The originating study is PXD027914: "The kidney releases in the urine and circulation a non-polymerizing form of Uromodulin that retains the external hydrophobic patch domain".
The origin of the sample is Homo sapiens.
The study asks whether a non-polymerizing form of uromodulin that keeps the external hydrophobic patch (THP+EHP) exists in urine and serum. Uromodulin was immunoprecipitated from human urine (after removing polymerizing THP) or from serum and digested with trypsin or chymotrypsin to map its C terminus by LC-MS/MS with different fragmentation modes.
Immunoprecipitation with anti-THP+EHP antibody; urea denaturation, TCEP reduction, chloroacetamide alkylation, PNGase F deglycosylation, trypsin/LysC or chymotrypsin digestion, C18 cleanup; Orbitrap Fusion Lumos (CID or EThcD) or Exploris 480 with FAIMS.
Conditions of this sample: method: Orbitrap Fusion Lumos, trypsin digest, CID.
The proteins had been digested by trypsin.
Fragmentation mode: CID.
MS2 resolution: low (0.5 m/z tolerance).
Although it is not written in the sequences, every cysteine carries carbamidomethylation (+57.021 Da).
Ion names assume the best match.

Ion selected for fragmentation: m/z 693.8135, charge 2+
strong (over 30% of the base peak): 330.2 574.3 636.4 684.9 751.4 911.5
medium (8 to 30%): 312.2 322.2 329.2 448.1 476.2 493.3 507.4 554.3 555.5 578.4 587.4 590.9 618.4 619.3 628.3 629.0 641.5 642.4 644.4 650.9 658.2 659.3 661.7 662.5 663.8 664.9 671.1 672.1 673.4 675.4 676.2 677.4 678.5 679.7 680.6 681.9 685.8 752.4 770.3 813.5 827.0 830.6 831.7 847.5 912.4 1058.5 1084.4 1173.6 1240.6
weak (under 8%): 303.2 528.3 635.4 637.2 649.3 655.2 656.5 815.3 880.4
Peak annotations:
m/z 303.2: y3 +GVK
m/z 507.4: y5 +GF
m/z 751.4: y7 +PM(+15.99)
m/z 911.5: y8 +C
m/z 1058.5: y9 +F
m/z 1173.6: y10 +D
m/z 587.4: y10^2
m/z 644.4: y11^2 +N
m/z 329.2: b3 +VND
m/z 476.2: b4 +F
m/z 636.4: b5 +C
m/z 880.4: b7 +PM(+15.99)
m/z 1084.4: b9 +GF
m/z 1240.6: b11 +GV
m/z 635.4: y11-H2O^2
m/z 312.2: b3-NH3
m/z 684.9: p-H2O^2
m/z 752.4: y7+i
m/z 912.4: y8+i
Peptide call: VNDFCPM(+15.99)GFGVK
ID confidence: high
Modifications: oxidation on M7; Matched intensity: 42%; Specificity: one end was not made by the enzyme; Order not shown by the fragments: P6-M7, G8-F9, G10-V11